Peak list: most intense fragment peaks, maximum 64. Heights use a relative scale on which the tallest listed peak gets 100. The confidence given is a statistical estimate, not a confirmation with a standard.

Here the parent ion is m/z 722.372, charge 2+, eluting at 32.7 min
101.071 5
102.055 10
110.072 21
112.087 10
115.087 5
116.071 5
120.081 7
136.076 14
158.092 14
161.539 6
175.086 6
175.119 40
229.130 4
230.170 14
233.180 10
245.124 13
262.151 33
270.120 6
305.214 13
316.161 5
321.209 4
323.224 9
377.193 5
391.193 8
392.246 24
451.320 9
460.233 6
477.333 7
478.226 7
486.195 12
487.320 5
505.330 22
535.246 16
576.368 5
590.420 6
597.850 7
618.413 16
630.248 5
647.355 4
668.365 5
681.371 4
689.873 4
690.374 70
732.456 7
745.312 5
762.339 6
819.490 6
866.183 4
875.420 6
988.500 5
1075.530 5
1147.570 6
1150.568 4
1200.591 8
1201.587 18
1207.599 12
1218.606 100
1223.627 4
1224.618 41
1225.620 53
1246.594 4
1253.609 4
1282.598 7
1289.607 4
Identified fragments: 175.119 [y(1) +R], 262.151 [y(2) +S], 391.193 [y(3) +E], 478.226 [y(4) +S], 392.246 [b(1) +(tmtpro)-S], 505.330 [b(2) +I], 618.413 [b(3) +I], 732.456 [b(4) +N], 819.490 [b(5) +S], 158.092 [y(1)-NH3], 245.124 [y(2)-NH3], 762.339 [y(7)-CH4SO], 875.420 [y(8)-CH4SO], 988.500 [y(9)-CH4SO], 487.320 [b(2)-H2O], 477.333 [a(2)], 590.420 [a(3)], 690.374 [prec-CH4SO²⁺], 102.055 [Imm-E], 112.087 [Imm-R-NH3], 305.214 [intact tag]
Possible identities:
1. (tmtpro)-SIINSM(ox)SESR (prob. 99%)
Intensity explained: 40%
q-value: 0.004
Source protein: Intraflagellar transport protein 22 homolog (IFT22, Q9H7X7)
Protein's organism: Homo sapiens
Order not fixed by the main ion series: none

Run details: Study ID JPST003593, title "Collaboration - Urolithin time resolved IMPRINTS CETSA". The specimen is from Homo sapiens. Time-resolved IMPRINTS-CETSA was used to profile changes in protein thermal stability and abundance in HEK293 cells treated with urolithin. Cells from three biological replicates treated with DMSO or urolithin for 30 min, 2 h, 6 h and 12 h were heated and multiplexed with TMT16 labels, and each multiplex was fractionated before LC-MS. Sample details: strain: HEK293; material: cells; fraction: 8. The digestion used trypsin. Spectra were recorded on Q Exactive using HCD fragmentation.